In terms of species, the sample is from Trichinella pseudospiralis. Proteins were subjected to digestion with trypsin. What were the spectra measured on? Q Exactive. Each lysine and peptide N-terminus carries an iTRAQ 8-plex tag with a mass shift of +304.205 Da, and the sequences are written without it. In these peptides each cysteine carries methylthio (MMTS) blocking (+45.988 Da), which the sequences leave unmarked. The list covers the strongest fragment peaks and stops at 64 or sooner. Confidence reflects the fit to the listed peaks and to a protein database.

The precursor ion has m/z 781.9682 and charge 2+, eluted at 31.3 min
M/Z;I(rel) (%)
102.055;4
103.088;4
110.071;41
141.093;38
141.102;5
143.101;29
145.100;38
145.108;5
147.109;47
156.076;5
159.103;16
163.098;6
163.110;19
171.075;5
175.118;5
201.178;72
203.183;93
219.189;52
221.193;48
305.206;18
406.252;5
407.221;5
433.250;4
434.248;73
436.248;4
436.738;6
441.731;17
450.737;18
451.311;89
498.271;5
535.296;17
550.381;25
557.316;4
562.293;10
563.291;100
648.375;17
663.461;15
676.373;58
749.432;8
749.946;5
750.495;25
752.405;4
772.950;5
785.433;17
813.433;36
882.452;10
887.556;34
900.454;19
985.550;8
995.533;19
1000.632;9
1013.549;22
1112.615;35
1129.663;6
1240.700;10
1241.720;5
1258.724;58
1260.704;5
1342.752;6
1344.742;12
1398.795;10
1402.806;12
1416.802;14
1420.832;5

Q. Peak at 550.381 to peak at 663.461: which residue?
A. Gap of 113.080 observed, consistent with residue mass 113.084 for leucine or isoleucine (L/I).

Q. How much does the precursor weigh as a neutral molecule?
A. A neutral mass of 1561.922 Da follows from (m/z − 1.00728) × 2.

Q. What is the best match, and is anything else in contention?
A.
1. EEIHSLVK: 0.99

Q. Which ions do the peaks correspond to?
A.
102.055,imm. E
110.071,imm. H
406.252,a1
407.221,b4++
434.248,b1
441.731,b5-H2O++
450.737,b5++
451.311,y1
498.271,b6-H2O++
535.296,a2
550.381,y2
563.291,b2
648.375,a3
663.461,y3
676.373,b3
750.495,y4
772.950,prec-H2O++
785.433,a4
813.433,b4
882.452,b5-H2O
887.556,y5
900.454,b5
985.550,a6
995.533,b6-H2O
1000.632,y6
1013.549,b6
1112.615,b7
1129.663,y7